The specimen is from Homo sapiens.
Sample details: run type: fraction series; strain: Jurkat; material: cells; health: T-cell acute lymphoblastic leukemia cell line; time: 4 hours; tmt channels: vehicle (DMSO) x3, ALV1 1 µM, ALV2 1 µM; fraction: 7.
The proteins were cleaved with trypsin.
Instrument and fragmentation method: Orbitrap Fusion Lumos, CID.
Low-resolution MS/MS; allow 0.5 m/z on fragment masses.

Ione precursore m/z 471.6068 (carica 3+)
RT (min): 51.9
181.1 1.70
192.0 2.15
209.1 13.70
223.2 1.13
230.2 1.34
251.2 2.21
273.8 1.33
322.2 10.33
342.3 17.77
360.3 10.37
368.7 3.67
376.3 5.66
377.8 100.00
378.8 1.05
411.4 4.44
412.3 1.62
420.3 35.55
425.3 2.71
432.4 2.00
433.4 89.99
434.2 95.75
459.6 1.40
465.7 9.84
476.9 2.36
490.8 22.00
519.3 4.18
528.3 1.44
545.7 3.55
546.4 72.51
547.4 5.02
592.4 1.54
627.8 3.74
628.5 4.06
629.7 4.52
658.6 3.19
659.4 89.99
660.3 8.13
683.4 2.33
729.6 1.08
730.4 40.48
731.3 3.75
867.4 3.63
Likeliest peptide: (+229.16)-WQDAHLGK(+229.16) [99%]
Monoisotopic mass: 1411.7978 Da
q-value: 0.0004
Neutral mass: 1411.799 Da
Order not fixed by the main ion series: Q2-D3
Fragment matches:
y1 376.3
y2 433.4
y3 546.4
y4 683.4
y4++ 342.3
y5++ 377.8
b1++ 209.1
b3 659.4
b4 730.4
b5 867.4
b5++ 434.2
b7++ 519.3
b5-H2O++ 425.3
precursor-H2O+++ 465.7
y3 isotope 547.4
b3 isotope 660.3
b4 isotope 731.3